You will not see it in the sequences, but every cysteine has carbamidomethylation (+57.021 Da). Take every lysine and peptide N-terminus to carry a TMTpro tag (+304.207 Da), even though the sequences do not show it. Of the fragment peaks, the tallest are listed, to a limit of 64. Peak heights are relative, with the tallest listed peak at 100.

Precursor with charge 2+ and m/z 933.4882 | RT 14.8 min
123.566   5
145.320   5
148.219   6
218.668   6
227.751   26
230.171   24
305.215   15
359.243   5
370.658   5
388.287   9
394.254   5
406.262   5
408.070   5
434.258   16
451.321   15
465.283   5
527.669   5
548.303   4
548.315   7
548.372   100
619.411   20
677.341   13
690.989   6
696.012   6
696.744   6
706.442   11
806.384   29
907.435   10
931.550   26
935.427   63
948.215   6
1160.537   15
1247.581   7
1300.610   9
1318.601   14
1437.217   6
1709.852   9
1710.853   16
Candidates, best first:
#1 ENEEEPQSAPK, 0.99
Mods: only the fixed ones
Molecular formula: C67[13C]14H130N16[15N]4O29
Precursor error: -2.4 ppm
Matched intensity: 68%
Backbone bonds with an ion: 9 of 10
Protein match: Transcription elongation factor A protein-like 1 (TCEAL1, Q15170)
Protein positions: 7-17
Organism: Homo sapiens
Observed mass: 1864.962 Da
Order not fixed by the main ion series: P6-Q7
Identified fragments: y2 548.372; b5 935.427; b4 806.384; y6 931.550; y3 619.411; b1 434.258; b7 1160.537; whole tag 305.215; y1 451.321; b9 1318.601; b3 677.341; y4 706.442; a5 907.435; b9-H2O 1300.610; b8 1247.581; a1 406.262; b2 548.303

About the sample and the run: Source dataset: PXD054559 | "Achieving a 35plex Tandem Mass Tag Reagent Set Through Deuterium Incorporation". Sampled organism(s): Homo sapiens. Recorded for this sample: material: cells. The enzyme used for digestion was trypsin. MS/MS fragmentation: HCD.